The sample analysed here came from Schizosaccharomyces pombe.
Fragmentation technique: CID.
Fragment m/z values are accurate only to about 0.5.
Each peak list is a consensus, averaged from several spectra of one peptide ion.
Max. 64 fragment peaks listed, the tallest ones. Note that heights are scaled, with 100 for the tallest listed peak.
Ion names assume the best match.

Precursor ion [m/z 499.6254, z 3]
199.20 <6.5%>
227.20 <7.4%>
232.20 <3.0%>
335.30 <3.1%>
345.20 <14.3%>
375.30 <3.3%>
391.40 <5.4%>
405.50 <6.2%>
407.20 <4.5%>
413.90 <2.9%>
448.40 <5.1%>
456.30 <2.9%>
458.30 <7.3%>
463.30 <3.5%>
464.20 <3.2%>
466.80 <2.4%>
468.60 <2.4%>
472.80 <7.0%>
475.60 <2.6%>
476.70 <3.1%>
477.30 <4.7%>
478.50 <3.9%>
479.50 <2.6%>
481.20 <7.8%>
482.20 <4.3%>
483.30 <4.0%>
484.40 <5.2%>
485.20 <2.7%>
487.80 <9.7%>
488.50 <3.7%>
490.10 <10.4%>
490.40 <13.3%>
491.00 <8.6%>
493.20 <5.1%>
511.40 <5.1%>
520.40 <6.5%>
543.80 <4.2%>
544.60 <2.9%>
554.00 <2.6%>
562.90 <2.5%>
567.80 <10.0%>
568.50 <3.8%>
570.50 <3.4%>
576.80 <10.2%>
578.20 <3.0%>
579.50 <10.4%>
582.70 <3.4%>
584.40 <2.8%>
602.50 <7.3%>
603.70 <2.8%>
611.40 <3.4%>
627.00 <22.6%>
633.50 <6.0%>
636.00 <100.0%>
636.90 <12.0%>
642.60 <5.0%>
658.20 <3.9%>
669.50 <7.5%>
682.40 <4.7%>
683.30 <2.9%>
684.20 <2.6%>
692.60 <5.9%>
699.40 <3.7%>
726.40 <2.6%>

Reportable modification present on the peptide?
Yes, report oxidation on M8.

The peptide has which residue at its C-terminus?
R, that is, arginine.

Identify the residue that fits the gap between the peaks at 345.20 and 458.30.
Gap: 113.10 | Match: leucine or isoleucine (L/I) | Residue mass: 113.08

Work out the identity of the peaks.
232.20 is y(2) +GR; 345.20 is y(3) +I; 458.30 is y(4) +I; 602.50 is y(6) +GS; 579.50 is y(11)^2; 636.00 is y(12)^2 +I; 227.20 is b(2) +LL; 576.80 is b(11)^2; 627.00 is y(12)-H2O^2; 567.80 is b(11)-H2O^2

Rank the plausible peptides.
{"LLIAHSLM(+15.99)GSIIGR": 0.99}

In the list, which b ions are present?
b2 and b11.

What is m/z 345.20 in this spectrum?
m/z 345.20 is assigned as y(3), that is, the last 3 residues (IGR), charge 1+.